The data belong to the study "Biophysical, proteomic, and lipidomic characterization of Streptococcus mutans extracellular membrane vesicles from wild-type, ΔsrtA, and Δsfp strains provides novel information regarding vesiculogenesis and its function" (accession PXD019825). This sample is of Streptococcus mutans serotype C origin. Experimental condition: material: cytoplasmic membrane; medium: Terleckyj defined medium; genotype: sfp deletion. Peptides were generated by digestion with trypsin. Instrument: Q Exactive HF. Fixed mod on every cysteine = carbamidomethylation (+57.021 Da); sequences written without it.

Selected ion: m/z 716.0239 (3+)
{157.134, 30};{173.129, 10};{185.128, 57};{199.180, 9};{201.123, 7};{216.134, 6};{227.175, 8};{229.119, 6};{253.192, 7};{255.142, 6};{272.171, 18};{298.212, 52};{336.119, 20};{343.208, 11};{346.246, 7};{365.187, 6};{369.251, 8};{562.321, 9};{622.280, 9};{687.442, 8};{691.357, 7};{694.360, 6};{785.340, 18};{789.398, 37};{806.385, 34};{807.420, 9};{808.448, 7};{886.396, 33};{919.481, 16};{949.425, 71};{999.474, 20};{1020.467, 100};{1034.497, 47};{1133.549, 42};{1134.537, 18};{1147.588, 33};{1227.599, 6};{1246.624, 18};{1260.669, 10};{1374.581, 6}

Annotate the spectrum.
346.246 = y_3 | 562.321 = y_5 | 691.357 = y_6 | 806.385 = y_7 | 919.481 = y_8 | 1034.497 = y_9 | 1147.588 = y_10 | 1260.669 = y_11 | 216.134 = b_2 | 622.280 = b_6 | 785.340 = b_7 | 886.396 = b_8 | 999.474 = b_9 | 1227.599 = b_11 | 201.123 = y_2-NH3 | 789.398 = y_14-H2O²⁺ | 255.142 = b_3-H2O | 336.119 = internal GDY

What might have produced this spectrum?
SKGDYAYTILDLDETDKAK
Match confidence: very high